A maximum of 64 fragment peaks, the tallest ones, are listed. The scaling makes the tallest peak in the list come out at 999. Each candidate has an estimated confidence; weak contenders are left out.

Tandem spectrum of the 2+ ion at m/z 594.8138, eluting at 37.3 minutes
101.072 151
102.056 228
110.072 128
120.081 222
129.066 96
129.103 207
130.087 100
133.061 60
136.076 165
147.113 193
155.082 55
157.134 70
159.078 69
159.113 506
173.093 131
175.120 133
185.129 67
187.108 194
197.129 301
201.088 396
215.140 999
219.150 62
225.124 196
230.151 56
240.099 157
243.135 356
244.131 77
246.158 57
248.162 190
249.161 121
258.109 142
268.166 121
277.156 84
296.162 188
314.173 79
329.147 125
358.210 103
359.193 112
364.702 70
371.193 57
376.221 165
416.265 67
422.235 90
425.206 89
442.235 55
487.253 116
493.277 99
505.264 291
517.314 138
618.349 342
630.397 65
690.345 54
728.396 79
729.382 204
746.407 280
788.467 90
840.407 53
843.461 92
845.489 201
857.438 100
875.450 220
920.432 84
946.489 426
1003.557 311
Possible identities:
1. ELAEQLEQTK (prob. 99%)
Elemental formula: C50H85N13O20
Calculated mass: 1187.6034 Da
Precursor mass error: +8.1 ppm
Bond coverage: 8 of 9
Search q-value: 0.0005
Source protein: Myosin-9 (MYH9, P35579)
Protein positions: 1200-1209
Taxon: Homo sapiens
Measured neutral mass: 1187.613 Da
Residues whose order the peaks leave open: E1-L2
Assignments:
- imm. Q, 101.072
- a1, 102.056
- y1-H2O, 129.103
- y1-NH3, 130.087
- y1, 147.113
- int. LA-CO, 157.134
- int. AE-CO, 173.093
- int. LA, 185.129
- int. AE, 201.088
- a2, 215.140
- b2-H2O, 225.124
- y2-H2O, 230.151
- int. EQ-H2O, 240.099
- b2, 243.135
- y2, 248.162
- int. EQ, 258.109
- b3-H2O, 296.162
- b3, 314.173
- int. AEQ, 329.147
- y3-H2O, 358.210
- y3-NH3, 359.193
- y6-H2O^2+, 364.702
- int. EQL, 371.193
- y3, 376.221
- b4-H2O, 425.206
- int. LAEQ, 442.235
- y4-H2O, 487.253
- y4, 505.264
- y5, 618.349
- y6-H2O, 728.396
- y6-NH3, 729.382
- y6, 746.407
- y7-H2O, 857.438
- y7, 875.450
- y8, 946.489

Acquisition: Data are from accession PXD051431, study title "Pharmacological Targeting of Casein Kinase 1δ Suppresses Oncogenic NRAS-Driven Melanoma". The sample comes from Homo sapiens. Sample conditions: strain: SK-MEL-103; material: cells; treatment: bait: FLAG-S-NRAS Q61R; extract: tandem affinity purification (anti-FLAG then S-protein). The peptides come from proteins digested with trypsin. Spectra were acquired by HCD fragmentation; the instrument was Q Exactive.